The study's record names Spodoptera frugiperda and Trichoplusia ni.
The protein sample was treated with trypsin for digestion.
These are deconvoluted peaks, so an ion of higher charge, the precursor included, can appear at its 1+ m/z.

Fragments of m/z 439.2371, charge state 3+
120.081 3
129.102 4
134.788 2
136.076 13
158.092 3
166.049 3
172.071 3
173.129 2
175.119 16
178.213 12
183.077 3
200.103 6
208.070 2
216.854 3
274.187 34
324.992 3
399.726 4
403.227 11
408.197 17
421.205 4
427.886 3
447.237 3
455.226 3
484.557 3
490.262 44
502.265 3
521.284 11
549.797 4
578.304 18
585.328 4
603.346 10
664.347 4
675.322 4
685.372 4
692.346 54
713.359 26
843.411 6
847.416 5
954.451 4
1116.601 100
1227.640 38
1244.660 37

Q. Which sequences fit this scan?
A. AQLRDELSEVR
Est. probability: 99%

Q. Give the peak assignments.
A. y1-NH3 = 158.092, y1 = 175.119, b2-NH3 = 183.077, b2 = 200.103, y2 = 274.187, y3 = 403.227, y4 = 490.262, y8(2+) = 502.265, y9-H2O(2+) = 549.797, y5 = 603.346, b6 = 713.359, y7 = 847.416, y9 = 1116.601, y10-NH3 = 1227.640, y10 = 1244.660

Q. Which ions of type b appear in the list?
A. b2 and b6.

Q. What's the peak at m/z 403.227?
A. m/z 403.227 is assigned as y3, that is, the last 3 residues (EVR), charge 1+.